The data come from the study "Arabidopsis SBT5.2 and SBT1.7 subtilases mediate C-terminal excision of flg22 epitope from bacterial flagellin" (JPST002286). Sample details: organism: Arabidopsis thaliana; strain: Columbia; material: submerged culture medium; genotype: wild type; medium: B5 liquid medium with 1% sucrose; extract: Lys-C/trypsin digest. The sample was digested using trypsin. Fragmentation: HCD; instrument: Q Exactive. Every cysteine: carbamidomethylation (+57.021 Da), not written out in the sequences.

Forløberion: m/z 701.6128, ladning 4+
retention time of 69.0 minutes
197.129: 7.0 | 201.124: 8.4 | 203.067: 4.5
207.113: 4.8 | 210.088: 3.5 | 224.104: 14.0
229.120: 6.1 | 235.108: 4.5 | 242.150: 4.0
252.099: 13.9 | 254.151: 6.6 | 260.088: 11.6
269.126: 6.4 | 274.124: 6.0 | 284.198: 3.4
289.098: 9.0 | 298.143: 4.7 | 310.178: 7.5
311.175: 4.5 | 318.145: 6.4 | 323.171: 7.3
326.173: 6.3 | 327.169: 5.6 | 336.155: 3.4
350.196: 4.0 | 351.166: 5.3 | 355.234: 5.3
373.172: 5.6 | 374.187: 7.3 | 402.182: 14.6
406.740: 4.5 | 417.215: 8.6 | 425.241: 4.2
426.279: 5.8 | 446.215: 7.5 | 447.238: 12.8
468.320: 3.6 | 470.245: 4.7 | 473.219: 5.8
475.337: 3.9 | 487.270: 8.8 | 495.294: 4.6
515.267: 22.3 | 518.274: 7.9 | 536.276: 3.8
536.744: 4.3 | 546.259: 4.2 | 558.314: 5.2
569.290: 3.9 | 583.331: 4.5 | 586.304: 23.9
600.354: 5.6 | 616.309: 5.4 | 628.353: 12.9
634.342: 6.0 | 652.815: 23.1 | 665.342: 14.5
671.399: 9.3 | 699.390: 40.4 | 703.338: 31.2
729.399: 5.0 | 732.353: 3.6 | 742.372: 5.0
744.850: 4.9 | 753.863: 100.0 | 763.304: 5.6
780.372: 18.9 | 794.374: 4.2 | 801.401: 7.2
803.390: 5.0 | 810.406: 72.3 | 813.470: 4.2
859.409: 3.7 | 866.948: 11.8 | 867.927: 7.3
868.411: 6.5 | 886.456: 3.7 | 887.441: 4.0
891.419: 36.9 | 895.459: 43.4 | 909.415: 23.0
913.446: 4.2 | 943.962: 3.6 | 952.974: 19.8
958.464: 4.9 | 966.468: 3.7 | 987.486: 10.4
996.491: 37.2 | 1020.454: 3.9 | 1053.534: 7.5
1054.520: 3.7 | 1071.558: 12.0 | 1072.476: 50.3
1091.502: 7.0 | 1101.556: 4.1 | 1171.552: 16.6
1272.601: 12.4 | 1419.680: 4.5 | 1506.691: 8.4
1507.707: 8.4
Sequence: ICAGILAISDGLLTTGRAEPCCSIVR (confidence 0.99)
PTMs: only the fixed ones | Elemental formula: C117H203N35O38S3 | Precursor mass error: +1.1 ppm | Cleavages seen: 18 of 25 | Observed mass: 2802.422 Da
Peak labels:
y5: 634.342
y6: 794.374
y7: 891.419
y7^2: 446.215
y8: 1020.454
y9: 1091.502
y9^2: 546.259
y11^2: 652.815
y12^2: 703.338
y13^2: 753.863
y14^2: 810.406
y15^2: 866.948
y16^2: 895.459
y17^2: 952.974
y18^2: 996.491
b2: 274.124
b4: 402.182
b5: 515.267
b6: 628.353
b7: 699.390
b11: 1071.558
y14-H2O^2: 801.401
y16-H2O^2: 886.456
y17-H2O^2: 943.962
y18-H2O^2: 987.486
b11-H2O: 1053.534
a4: 374.187
a5: 487.270
a6: 600.354
internal IS: 201.124
internal SD: 203.067
internal AGI: 242.150
internal SDG: 260.088
internal GIL: 284.198
internal CAG: 289.098
internal AEP: 298.143
internal AGIL: 355.234
internal ISDG: 373.172
Another precursor seems to contribute: NGPVEVSFTVYEDFAHYK (3+, m/z 701.33): b3 269.126, y2 310.178, y3 447.238, y4 518.274, y5 665.342, y6 780.372, y7 909.415, y8 1072.476, y9 1171.552, y10 1272.601, y12 1506.691